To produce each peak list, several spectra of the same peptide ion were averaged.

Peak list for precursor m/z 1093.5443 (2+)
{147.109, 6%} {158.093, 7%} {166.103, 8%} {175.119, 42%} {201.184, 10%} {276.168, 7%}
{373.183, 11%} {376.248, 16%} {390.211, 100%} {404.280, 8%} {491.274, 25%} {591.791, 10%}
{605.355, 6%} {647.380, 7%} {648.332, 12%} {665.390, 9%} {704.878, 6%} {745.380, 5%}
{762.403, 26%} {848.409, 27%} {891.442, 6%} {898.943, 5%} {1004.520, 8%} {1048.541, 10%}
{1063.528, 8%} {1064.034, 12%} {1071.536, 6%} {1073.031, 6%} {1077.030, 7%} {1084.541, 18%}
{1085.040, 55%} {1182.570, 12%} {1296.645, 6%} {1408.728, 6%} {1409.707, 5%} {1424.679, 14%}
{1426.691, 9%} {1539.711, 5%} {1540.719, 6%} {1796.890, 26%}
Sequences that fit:
#1 (itraq8)-ADRDQYELLC(cam)LDNTR (0.99)
PTMs: an iTRAQ 8-plex tag on the N-terminus and carbamidomethylation on C10
Elemental formula: C84[13C]7H148N27[15N]O32S
Explained intensity: 81%
Peaks accounted for:
- 158.093: y1-NH3
- 175.119: y1
- 276.168: y2
- 373.183: y3-NH3
- 376.248: b1
- 390.211: y3
- 491.274: b2
- 591.791: b7(2+)
- 647.380: b3
- 648.332: b8(2+)
- 704.878: b9(2+)
- 745.380: b4-NH3
- 762.403: b4
- 848.409: y13(2+)
- 891.442: y7
- 898.943: b12(2+)
- 1004.520: y8
- 1084.541: p-H2O(2+)
- 1085.040: p-NH3(2+)
- 1182.570: b7
- 1296.645: y10
- 1408.728: b9
- 1424.679: y11
- 1539.711: y12
- 1540.719: y12 iso1
- 1796.890: b12

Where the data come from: Species: Escherichia coli. Precursors were fragmented using HCD.